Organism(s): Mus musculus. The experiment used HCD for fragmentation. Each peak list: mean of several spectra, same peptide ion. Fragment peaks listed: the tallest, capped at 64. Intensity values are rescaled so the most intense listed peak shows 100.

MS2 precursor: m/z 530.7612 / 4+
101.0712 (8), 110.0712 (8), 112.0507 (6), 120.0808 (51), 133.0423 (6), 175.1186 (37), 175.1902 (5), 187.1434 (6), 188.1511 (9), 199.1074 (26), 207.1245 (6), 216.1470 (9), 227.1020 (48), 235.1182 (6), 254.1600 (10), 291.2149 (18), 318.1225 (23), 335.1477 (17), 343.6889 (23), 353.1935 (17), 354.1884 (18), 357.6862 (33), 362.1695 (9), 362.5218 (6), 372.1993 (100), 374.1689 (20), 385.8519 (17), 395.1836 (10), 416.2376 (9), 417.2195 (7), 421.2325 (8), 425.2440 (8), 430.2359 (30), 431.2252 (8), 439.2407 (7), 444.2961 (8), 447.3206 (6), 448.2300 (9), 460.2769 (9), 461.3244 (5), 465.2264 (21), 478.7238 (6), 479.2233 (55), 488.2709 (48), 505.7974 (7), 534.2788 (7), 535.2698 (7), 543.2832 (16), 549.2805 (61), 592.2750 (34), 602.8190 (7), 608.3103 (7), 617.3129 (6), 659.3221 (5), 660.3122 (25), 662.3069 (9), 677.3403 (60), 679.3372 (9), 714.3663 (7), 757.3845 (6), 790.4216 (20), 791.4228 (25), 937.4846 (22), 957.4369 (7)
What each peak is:
ion	m/z
y1	175.1186
y2	335.1477
y3	448.2300
y4	549.2805
y5	677.3403
y6	790.4216
y7	937.4846
b1	216.1470
b5²⁺	362.1695
b7	957.4369
b7²⁺	479.2233
b9²⁺	592.2750
b9³⁺	395.1836
y2-NH3	318.1225
y5-H2O	659.3221
y5-NH3	660.3122
b3-H3PO4	372.1993
b7-H3PO4²⁺	430.2359
b9-H3PO4²⁺	543.2832
a1	188.1511
internal-PE-CO	199.1074
internal-PH-CO	207.1245
internal-PE	227.1020
internal-PH	235.1182
internal-PR	254.1600
internal-PEF	374.1689
internal-PRPH	488.2709
internal-PRPHPE	714.3663
imm(Q)	101.0712
imm(H)	110.0712
imm(F)	120.0808
imm(C(cam))	133.0423
Suggested sequence: [+144.1021]-ASS[+79.9663]PRPHPEFLQTLC[+57.0215]R
Probability correct: 75%
Other contenders: [+144.1021]-AS[+79.9663]SPRPHPEFLQTLC[+57.0215]R, probability 25%
Positional isomers that this scan does not fully resolve.